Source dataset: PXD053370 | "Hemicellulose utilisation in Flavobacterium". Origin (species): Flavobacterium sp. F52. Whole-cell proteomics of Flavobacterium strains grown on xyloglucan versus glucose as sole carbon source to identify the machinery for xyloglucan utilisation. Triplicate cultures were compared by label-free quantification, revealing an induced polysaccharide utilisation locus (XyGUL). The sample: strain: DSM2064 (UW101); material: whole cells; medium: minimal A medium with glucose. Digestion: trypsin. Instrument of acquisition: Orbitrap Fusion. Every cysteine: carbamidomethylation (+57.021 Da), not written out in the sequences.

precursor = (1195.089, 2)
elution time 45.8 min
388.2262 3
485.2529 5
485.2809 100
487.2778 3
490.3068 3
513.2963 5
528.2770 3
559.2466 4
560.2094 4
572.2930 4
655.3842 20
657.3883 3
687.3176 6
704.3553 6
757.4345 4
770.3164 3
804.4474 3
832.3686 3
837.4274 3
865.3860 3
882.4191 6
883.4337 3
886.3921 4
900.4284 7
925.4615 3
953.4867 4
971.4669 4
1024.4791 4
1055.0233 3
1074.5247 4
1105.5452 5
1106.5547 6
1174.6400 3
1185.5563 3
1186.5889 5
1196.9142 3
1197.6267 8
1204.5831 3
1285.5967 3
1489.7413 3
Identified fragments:
388.2262 y3 +VNR
485.2809 y4 +P
655.3842 y6 +GI
1105.5452 y10
1489.7413 y14
1024.4791 y19++
572.2930 b5
687.3176 b6 +D
900.4284 b8 +NV
971.4669 b9 +A
1185.5563 b11 +DV
882.4191 b8-H2O
Interpretation: IEVTEDNVADVVSMMTGIPVNR (confidence 90%)
Modifications: none; Bonds covered: 10 of 21; Residues whose order the peaks leave open: I1-V3, T4-E5, N7-V8, D10-V11, S13-T16, G17-I18, V20-R22